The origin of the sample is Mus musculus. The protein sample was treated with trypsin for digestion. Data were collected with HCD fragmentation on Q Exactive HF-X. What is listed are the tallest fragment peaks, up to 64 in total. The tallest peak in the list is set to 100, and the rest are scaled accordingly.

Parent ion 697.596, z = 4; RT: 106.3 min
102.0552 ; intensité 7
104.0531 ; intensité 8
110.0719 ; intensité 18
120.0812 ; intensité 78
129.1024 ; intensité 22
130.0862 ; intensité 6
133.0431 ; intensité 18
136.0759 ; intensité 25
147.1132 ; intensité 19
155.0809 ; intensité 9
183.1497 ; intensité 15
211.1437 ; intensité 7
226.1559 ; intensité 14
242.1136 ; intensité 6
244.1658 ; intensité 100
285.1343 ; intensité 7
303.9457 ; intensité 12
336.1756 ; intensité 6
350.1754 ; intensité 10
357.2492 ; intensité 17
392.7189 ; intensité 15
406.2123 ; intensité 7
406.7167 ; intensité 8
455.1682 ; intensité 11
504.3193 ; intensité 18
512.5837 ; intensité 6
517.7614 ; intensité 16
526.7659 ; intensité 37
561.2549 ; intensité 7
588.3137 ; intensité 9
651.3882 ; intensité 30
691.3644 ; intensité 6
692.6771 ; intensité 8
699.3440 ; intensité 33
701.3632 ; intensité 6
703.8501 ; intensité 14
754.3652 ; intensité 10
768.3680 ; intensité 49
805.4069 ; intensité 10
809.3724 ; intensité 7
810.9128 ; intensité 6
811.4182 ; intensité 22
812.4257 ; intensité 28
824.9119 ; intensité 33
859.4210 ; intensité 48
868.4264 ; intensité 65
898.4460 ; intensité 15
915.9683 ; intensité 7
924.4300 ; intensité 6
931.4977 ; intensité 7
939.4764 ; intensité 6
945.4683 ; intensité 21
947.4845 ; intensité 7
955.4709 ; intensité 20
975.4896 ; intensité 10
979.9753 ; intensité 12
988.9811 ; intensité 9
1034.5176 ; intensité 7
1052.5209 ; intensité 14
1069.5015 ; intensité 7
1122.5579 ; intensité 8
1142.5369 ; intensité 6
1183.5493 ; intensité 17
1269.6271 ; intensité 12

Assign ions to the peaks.
147.1132 [y1 +K]; 244.1658 [y2 +P]; 357.2492 [y3 +L]; 504.3193 [y4 +F]; 651.3882 [y5 +F]; 811.4182 [y6 +C[+57.0215]]; 406.2123 [y6^2]; 898.4460 [y7 +S]; 955.4709 [y8 +G]; 1052.5209 [y9 +P]; 526.7659 [y9^2]; 699.3440 [b6]; 350.1754 [b6^2]; 812.4257 [b7 +L]; 406.7167 [b7^2]; 975.4896 [b8 +Y]; 1122.5579 [b9 +F]; 1269.6271 [b10 +F]; 703.8501 [b11^2 +H]; 768.3680 [b12^2 +E]; 512.5837 [b12^3]; 824.9119 [b13^2 +L]; 868.4264 [b14^2 +S]; 945.4683 [b16^2 +PG]; 988.9811 [b17^2 +S]; 1142.5369 [b19^2 +C[+57.0215]F]; 129.1024 [y1-H2O]; 130.0862 [y1-NH3]; 226.1559 [y2-H2O]; 1034.5176 [y9-H2O]; 517.7614 [y9-H2O^2]; 859.4210 [b14-H2O^2]; 979.9753 [b17-H2O^2]; 155.0809 [internal PG]; 183.1497 [internal LP-CO]; 211.1437 [internal LP]; 242.1136 [internal SPG]; 285.1343 [internal FH]; 102.0552 [E immonium]; 110.0719 [H immonium]; 120.0812 [F immonium]; 133.0431 [C(cam) immonium]; 136.0759 [Y immonium]

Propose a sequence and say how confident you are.
IGRDQELYFFHELSPGSC[+57.0215]FFLPK
Probability correct: 99%

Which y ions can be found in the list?
y1, y2, y3, y4, y5, y6, y7, y8 and y9.

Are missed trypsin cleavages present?
1 skipped, after R3.

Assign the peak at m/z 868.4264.
At m/z 868.4264 the ion is b14^2, which denotes the first 14 residues (IGRDQELYFFHELS), charge 2+.

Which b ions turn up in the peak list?
b6, b7, b8, b9, b10, b11, b12, b13, b14, b16, b17 and b19.